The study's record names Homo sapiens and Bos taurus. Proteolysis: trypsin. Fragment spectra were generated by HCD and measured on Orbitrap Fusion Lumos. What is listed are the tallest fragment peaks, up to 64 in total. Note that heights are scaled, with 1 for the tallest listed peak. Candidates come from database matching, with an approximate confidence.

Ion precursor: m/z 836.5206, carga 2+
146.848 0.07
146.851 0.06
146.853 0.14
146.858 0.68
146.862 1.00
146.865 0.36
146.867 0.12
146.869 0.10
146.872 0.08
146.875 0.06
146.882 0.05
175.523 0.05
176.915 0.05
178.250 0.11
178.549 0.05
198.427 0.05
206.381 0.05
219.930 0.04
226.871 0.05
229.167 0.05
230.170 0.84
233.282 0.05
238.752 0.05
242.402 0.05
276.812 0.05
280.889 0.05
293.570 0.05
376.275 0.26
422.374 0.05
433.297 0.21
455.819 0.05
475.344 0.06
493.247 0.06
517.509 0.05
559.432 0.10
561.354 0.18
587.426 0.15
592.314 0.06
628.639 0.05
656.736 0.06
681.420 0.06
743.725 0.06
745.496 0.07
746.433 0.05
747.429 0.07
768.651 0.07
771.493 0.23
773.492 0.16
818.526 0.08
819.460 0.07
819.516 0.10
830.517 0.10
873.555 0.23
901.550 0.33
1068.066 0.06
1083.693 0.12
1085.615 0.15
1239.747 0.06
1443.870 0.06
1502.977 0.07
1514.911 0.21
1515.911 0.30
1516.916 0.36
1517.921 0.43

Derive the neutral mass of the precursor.
The calculation (m/z − 1.00728) × 2 returns 1671.027 Da.

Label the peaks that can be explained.
230.17 is whole tag, 376.28 is y1, 433.30 is y2, 559.43 is a1, 561.35 is y3, 587.43 is b1, 745.50 is a3, 771.49 is y5, 773.49 is b3, 830.52 is b4, 873.56 is a5, 901.55 is b5, 1085.62 is y9, 1239.75 is b8

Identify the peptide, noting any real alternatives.
- (tmt)-K(tmt)GEGAPIQGK(tmt), 99%

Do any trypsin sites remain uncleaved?
1, on the C-terminal side of K1.